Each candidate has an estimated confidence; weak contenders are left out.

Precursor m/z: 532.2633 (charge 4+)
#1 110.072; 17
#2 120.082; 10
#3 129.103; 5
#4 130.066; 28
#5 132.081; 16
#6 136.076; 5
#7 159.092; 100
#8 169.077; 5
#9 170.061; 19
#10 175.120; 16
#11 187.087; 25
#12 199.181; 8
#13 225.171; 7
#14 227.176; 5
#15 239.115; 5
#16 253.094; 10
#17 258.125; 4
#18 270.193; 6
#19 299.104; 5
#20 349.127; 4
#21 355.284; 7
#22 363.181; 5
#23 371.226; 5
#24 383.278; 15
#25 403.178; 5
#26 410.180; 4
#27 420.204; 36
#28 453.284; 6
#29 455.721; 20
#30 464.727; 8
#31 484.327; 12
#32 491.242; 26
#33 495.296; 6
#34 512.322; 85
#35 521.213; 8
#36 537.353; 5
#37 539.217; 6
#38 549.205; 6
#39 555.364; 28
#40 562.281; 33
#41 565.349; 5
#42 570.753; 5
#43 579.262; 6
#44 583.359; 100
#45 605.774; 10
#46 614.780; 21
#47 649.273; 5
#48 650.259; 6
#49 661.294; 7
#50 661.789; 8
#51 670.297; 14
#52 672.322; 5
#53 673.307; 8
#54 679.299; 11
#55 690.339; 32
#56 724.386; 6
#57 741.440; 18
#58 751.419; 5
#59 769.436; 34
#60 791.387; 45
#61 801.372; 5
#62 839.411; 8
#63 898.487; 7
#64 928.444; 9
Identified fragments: 110.072: imm. H | 159.092: imm. W | 175.120: y1 | 199.181: int. IL-28 | 227.176: int. IL | 239.115: int. HT | 253.094: int. DH | 258.125: int. AW | 270.193: b2 | 355.284: a3 | 363.181: y3 | 383.278: b3 | 403.178: y4-17 | 420.204: y4 | 455.721: y9-18^2 | 464.727: y9^2 | 484.327: a4 | 491.242: y5 | 495.296: b4-17 | 512.322: b4 | 555.364: a5 | 562.281: y6 | 565.349: b5-18 | 570.753: y11-17^2 | 579.262: y11^2 | 583.359: b5 | 605.774: y12-18^2 | 614.780: y12^2 | 670.297: y13-18^2 | 673.307: y7-17 | 679.299: y13^2 | 690.339: y7 | 741.440: a6 | 769.436: b6 | 791.387: y8 | 898.487: b7 | 928.444: y9
Sequence: RILEAWEANDHTQAAGGMR, probability 99%
Modifications: none; Error: +5.5 ppm; Matched intensity: 78%; Bonds covered: 15 of 18; Organism: Homo sapiens; Observed mass: 2125.024 Da; Order not fixed by the main ion series: R1-I2, N9-D10, G17-M18

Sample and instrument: The biological material was derived from Homo sapiens. The fragments were produced by HCD.